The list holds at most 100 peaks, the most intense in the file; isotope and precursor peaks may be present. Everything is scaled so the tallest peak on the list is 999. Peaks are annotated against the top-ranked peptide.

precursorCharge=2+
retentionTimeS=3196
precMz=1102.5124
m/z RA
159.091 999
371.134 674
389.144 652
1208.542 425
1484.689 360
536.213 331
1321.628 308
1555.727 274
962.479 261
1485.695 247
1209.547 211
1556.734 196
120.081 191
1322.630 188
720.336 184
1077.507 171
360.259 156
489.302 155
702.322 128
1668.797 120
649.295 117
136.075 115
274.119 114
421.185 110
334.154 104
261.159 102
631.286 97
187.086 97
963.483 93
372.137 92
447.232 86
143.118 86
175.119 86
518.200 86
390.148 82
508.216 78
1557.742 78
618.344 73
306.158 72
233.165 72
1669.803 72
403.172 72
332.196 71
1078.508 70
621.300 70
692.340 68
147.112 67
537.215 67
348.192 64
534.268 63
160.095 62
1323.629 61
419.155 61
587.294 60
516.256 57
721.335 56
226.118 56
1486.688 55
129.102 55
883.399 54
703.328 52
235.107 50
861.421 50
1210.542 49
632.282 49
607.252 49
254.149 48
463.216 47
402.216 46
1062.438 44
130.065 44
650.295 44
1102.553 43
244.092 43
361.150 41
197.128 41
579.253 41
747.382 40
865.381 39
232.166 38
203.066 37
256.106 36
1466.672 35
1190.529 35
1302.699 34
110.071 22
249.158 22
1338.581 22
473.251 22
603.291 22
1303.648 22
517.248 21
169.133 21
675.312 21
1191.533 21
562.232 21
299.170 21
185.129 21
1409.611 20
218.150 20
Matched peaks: 147.112: y1 +K, 218.150: y2 +A, 360.259: y3 +K(+14.02), 489.302: y4 +E, 618.344: y5 +E, 747.382: y6 +E, 861.421: y7 +N, 962.479: y8 +T, 1077.507: y9 +D, 1208.542: y10 +M, 1321.628: y11 +I, 1484.689: y12 +Y, 1555.727: y13 +A, 1668.797: y14 +L, 203.066: b2 +DS, 389.144: b3 +W, 536.213: b4 +F, 649.295: b5 +L, 720.336: b6 +A, 883.399: b7 +Y, 129.102: y1-H2O, 1190.529: y10-H2O, 1466.672: y12-H2O, 371.134: b3-H2O, 518.200: b4-H2O, 631.286: b5-H2O, 702.322: b6-H2O, 865.381: b7-H2O, 361.150: a3, 508.216: a4, 621.300: a5, 692.340: a6, 185.129: int LA, 233.165: int FL-CO, 235.107: int AY, 244.092: int NE, 256.106: int SW-H2O, 261.159: int FL, 274.119: int SW, 306.158: int WF-CO, 332.196: int FLA, 334.154: int WF, 348.192: int LAY, 421.185: int SWF, 534.268: int SWFL, 120.081: immonium F, 136.075: immonium Y, 159.091: immonium W, 160.095: immonium W 13C, 372.137: b3-H2O 13C, 390.148: b3 13C, 537.215: b4 13C, 650.295: b5 13C, 703.328: b6-H2O 13C, 721.335: b6 13C, 963.483: y8 13C, 1078.508: y9 13C, 1191.533: y10-H2O 13C, 1209.547: y10 13C, 1210.542: y10 13C2, 1322.630: y11 13C, 1323.629: y11 13C2, 1485.695: y12 13C, 1486.688: y12 13C2, 1556.734: y13 13C, 1557.742: y13 13C2, 1669.803: y14 13C
Interpretation: DSWFLAYIMDTNEEEK(+14.02)AK (85%)
Formula: C99H146N22O33S | Mass error: -1.9 ppm | Explained intensity: 87% | Precursor neutral mass: 2203.010 Da | Order not shown by the fragments: D1-S2

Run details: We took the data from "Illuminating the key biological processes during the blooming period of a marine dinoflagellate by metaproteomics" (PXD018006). Organism of origin: Prorocentrum donghaiense. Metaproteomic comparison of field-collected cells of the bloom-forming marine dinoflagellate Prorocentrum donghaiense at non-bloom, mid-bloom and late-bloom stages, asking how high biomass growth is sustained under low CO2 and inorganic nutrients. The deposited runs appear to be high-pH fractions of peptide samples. Recorded for this sample: material: cells (field phytoplankton); setting: coastal sea, dinoflagellate bloom area; extract: tryptic peptides, high-pH reversed-phase fraction. Digest: trypsin. MS2 spectra: HCD, acquired on Q Exactive HF.